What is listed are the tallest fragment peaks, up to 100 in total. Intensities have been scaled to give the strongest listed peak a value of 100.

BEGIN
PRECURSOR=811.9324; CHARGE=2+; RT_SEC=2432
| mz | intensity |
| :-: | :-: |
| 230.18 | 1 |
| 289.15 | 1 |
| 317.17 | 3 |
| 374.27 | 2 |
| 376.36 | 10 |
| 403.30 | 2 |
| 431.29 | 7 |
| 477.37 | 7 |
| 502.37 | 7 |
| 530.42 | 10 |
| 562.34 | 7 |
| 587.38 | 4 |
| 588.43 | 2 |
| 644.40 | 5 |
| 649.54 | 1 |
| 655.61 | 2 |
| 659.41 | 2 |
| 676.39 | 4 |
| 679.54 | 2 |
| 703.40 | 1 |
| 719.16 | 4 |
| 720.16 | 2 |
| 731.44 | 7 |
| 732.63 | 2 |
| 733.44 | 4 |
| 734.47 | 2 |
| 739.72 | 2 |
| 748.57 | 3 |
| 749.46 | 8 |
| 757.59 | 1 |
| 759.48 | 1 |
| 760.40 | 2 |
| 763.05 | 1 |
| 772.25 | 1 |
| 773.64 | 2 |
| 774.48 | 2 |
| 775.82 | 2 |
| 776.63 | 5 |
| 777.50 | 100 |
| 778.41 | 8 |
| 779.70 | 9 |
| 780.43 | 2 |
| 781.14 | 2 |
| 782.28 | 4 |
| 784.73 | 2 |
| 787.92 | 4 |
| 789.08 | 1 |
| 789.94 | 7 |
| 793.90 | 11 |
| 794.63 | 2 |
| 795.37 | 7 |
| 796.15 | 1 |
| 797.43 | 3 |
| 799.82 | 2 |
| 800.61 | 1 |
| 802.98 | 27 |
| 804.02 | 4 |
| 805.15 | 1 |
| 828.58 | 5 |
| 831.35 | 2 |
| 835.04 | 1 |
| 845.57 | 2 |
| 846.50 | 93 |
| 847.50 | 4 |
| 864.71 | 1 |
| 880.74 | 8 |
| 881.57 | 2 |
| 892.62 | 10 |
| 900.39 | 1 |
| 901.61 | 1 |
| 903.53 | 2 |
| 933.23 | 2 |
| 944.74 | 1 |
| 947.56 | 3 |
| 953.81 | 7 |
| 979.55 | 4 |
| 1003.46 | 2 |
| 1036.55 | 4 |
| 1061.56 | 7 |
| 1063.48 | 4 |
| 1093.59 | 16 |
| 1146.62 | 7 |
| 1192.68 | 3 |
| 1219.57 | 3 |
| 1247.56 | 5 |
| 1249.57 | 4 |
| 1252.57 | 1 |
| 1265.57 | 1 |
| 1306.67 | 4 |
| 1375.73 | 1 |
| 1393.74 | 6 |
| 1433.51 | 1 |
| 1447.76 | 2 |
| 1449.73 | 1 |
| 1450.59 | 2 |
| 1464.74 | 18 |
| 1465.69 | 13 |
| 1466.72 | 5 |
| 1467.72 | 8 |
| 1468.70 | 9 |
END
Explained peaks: 317.17 (b1), 376.36 (y1), 431.29 (b3), 502.37 (a4), 530.42 (b4), 562.34 (y2), 587.38 (b5), 588.43 (b5 13C), 644.40 (b6), 676.39 (y3), 731.44 (b7), 732.63 (b7 13C), 760.40 (y4-17), 777.50 (y4), 778.41 (y4 13C), 802.98 (p-18^2), 828.58 (b8-18), 846.50 (b8), 847.50 (b8 13C), 892.62 (y5), 947.56 (b9), 979.55 (y6), 1036.55 (y7), 1061.56 (b10), 1093.59 (y8), 1192.68 (y9), 1247.56 (b11), 1306.67 (y11)
Best hit: [TMT6plex]-SGGVGGSN[Deamidated]TNWK[TMT6plex] (confidence 0.99)
Mods: a TMT 6/10/11-plex tag on the N-terminus, deamidation on N8 and a TMT 6/10/11-plex tag on K12 | Bonds covered: 10 of 11 | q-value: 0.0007 | Source protein: Replication protein A 70 kDa DNA-binding subunit (RPA1, P27694) | Species: Homo sapiens | Order taken from the database: none

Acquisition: This one is from Homo sapiens. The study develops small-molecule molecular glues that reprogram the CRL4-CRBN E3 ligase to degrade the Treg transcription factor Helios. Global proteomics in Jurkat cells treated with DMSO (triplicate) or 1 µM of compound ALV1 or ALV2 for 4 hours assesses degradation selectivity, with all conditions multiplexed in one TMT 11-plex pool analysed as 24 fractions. Recorded for this sample: run type: fraction series; strain: Jurkat; material: cells; health: T-cell acute lymphoblastic leukemia cell line; time: 4 hours; tmt channels: vehicle (DMSO) x3, ALV1 1 µM, ALV2 1 µM; fraction: 9. Cleaved with trypsin. Instrument and fragmentation method: Orbitrap Fusion Lumos, CID. Fragment masses are of low resolution, good to about 0.5 m/z.